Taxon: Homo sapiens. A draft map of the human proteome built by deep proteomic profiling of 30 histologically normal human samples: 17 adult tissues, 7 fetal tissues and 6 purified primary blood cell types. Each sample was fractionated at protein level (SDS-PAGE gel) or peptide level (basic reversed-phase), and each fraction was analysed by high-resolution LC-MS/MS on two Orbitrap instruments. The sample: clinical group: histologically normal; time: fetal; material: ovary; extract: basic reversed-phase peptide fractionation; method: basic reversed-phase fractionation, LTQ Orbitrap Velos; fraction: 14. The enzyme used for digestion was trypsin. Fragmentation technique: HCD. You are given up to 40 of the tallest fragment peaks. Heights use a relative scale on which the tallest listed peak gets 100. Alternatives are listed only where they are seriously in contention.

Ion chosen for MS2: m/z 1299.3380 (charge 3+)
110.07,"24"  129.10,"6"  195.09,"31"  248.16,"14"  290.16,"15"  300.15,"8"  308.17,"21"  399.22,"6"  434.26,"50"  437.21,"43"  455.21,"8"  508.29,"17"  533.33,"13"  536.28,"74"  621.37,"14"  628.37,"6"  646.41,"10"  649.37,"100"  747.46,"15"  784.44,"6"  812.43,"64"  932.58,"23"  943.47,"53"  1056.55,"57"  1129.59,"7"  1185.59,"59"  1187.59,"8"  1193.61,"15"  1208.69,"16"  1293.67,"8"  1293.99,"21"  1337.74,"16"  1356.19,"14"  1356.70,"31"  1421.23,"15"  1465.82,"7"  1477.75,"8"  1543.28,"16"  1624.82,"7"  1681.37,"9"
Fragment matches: 649.37 is b6; 536.28 is b5; 812.43 is b7; 1185.59 is b10; 1056.55 is b9; 943.47 is b8; 434.26 is y4; 437.21 is b4; 195.09 is b2; 1356.70 is y23++ 13C; 110.07 is H immonium; 932.58 is y9; 1293.99 is p-NH3+++ 13C; 308.17 is b3; 508.29 is a5; 1337.74 is y12; 1208.69 is y11; 747.46 is y7; 1193.61 is y20++; 290.16 is b3-H2O; 1356.19 is y23++; 621.37 is a6; 248.16 is y2; 533.33 is y5; 646.41 is y6; 300.15 is int. GLE; 455.21 is int. EPID; 1293.67 is p-NH3+++; 1465.82 is y13; 784.44 is a7; 399.22 is int. GLEV; 129.10 is y1-H2O
Peptide call: HGLEVIYMIEPIDEYC(cam)VQQLKEFEGKTLVSVTK [high]
Mods: carbamidomethylation on C16 | Matched intensity: 92% | Bond coverage: 19 of 32 | Protein match: Heat shock protein HSP 90-alpha (HSP90AA1, P07900) | Location: 514-546 | Organism: Homo sapiens | Neutral mass: 3894.992 Da